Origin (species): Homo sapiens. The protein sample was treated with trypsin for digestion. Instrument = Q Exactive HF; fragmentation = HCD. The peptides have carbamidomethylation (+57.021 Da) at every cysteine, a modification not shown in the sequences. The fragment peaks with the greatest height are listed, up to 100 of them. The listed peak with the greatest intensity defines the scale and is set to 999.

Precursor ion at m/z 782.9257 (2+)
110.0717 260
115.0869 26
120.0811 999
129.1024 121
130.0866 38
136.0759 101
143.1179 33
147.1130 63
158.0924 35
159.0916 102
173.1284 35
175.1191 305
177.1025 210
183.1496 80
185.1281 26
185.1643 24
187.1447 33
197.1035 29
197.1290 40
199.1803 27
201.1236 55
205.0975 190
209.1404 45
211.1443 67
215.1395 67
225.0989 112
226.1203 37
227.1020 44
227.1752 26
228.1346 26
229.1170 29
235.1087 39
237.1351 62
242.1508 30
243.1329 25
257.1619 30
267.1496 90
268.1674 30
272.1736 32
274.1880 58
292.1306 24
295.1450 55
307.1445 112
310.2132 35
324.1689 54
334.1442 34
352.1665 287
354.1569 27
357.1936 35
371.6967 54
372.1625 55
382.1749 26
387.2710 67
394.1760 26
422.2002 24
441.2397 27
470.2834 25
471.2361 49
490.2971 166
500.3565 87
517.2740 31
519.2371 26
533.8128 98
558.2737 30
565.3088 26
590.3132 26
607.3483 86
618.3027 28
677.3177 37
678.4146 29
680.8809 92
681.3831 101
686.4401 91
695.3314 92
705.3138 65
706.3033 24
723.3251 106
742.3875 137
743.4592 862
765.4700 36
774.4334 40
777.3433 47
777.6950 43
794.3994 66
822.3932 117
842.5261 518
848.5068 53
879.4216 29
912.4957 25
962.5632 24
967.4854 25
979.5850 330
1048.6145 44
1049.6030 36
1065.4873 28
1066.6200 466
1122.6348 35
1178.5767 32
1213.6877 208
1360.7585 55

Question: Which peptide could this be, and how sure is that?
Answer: {"GFFFSHVGWLLVR": "very high, 99%"}

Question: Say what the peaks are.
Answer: Imm-H (110.0717) | Imm-F (120.0811) | y(1)-NH3 (158.0924) | Imm-W (159.0916) | y(1) (175.1191) | a(2) (177.1025) | internal-SH-CO (197.1035) | internal-LL-CO (199.1803) | b(2) (205.0975) | internal-HV-CO (209.1404) | internal-SH (225.0989) | internal-LL (227.1752) | internal-FS (235.1087) | internal-HV (237.1351) | y(2)-NH3 (257.1619) | internal-FF-CO (267.1496) | y(2) (274.1880) | internal-FF (295.1450) | a(3) (324.1689) | b(3) (352.1665) | internal-GWL (357.1936) | internal-FFS (382.1749) | y(3) (387.2710) | internal-FSHV (471.2361) | y(8) 2+ (490.2971) | y(4) (500.3565) | internal-FFSH (519.2371) | y(9) 2+ (533.8128) | y(10) 2+ (607.3483) | y(11) 2+ (680.8809) | y(11) 2+ M+1 (681.3831) | y(5) (686.4401) | a(6) (695.3314) | b(6)-H2O (705.3138) | b(6) (723.3251) | y(6) (743.4592) | a(7) (794.3994) | b(7) (822.3932) | y(7) (842.5261) | b(8) (879.4216) | y(8)-NH3 (962.5632) | y(8) (979.5850) | y(9)-H2O (1048.6145) | b(9) (1065.4873) | y(9) (1066.6200) | b(10) (1178.5767) | y(10) (1213.6877) | y(11) (1360.7585)